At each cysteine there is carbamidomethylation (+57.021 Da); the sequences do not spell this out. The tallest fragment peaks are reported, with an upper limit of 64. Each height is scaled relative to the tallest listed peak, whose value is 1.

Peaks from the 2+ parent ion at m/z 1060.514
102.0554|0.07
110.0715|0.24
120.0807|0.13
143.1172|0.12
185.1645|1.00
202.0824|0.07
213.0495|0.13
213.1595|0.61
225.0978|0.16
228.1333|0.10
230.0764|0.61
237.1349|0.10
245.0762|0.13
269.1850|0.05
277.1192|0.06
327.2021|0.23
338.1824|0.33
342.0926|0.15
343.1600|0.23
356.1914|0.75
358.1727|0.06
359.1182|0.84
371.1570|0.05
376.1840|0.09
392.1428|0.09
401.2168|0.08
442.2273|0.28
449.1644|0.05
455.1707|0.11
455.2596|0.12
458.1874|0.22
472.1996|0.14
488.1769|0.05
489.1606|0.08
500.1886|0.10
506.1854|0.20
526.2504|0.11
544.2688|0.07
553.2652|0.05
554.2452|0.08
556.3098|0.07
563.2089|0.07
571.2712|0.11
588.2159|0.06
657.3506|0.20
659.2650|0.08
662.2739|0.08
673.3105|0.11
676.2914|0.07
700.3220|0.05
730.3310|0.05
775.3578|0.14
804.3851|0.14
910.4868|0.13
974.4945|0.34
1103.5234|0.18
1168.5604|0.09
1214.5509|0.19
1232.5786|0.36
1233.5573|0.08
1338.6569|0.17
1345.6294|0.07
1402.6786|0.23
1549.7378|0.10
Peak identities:
356.1914  y3 +HSI
455.2596  y4 +V
556.3098  y5 +T
657.3506  y6 +T
804.3851  y7 +M[+15.9949]
974.4945  y9 +GL
1103.5234  y10 +E
1232.5786  y11 +E
1402.6786  y13 +GI
1549.7378  y14 +F
213.1595  b2 +VI
327.2021  b3 +N
442.2273  b4 +D
571.2712  b5 +E
775.3578  b7 +FG
338.1824  y3-H2O
1214.5509  y11-H2O
553.2652  b5-H2O
554.2452  b5-NH3
700.3220  b6-H2O
185.1645  a2
202.0824  int ND-CO
225.0978  int HS
228.1333  int IN
230.0764  int ND
237.1349  int VH
245.0762  int DE
277.1192  int EF
343.1600  int IND
359.1182  int NDE
392.1428  int DEF
449.1644  int DEFG
472.1996  int INDE
506.1854  int NDEF
102.0554  imm(E)
110.0715  imm(H)
120.0807  imm(F)
Putative peptide: VINDEFGIEEGLM[+15.9949]TTVHSI
Estimated probability: 0.99
Modified residues: oxidation on M13
Theoretical neutral mass: 2119.0143 Da
Bonds covered: 14 of 18
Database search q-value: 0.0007
Precursor neutral mass: 2119.013 Da
Cleavage: one end was not made by the enzyme

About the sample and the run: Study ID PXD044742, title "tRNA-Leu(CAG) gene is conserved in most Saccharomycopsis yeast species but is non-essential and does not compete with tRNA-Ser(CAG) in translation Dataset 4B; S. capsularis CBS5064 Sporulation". The specimen is from Saccharomycopsis capsularis. Recorded for this sample: strain: CBS 5064; material: cells; treatment: sporulation conditions; medium: YM agar; time: 24 days at 25 °C. Proteins were cut into peptides with trypsin. Instrument | Q Exactive. Fragment peaks have been charge-reduced to 1+ wherever their charge could be determined.